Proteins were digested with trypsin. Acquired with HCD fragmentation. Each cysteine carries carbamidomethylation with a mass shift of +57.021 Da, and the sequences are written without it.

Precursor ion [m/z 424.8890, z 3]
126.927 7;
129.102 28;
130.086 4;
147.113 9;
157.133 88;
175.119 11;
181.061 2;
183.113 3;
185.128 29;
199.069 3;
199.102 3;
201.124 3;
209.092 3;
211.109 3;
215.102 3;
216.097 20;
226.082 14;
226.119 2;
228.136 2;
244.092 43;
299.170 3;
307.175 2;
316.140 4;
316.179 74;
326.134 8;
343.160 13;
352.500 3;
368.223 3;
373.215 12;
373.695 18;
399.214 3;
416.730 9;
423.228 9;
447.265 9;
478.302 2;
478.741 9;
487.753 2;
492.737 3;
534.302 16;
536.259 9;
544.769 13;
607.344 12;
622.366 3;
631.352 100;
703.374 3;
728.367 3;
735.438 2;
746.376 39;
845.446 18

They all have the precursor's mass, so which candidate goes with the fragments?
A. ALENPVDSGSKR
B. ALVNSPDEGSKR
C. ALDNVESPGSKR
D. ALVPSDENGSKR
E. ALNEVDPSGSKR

ALNEVDPSGSKR, listed as E. b and y ions that find a matching peak: 7 for A, 4 for B, 6 for C, 4 for D and 13 for E.

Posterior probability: 99%
Peak labels:
- 157.133: a2
- 175.119: y1
- 185.128: b2
- 215.102: internal VD
- 216.097: internal NE-CO
- 226.082: internal NE-H2O
- 228.136: internal LN
- 244.092: internal NE
- 299.170: b3
- 307.175: y6-H2O²⁺
- 316.179: y6²⁺
- 343.160: internal NEV
- 373.215: y3-NH3
- 373.695: y7²⁺
- 423.228: y8²⁺
- 447.265: y4
- 478.741: y9-H2O²⁺
- 487.753: y9²⁺
- 534.302: y5
- 536.259: y10-NH3²⁺
- 544.769: y10²⁺
- 631.352: y6
- 728.367: y7-H2O
- 746.376: y7
- 845.446: y8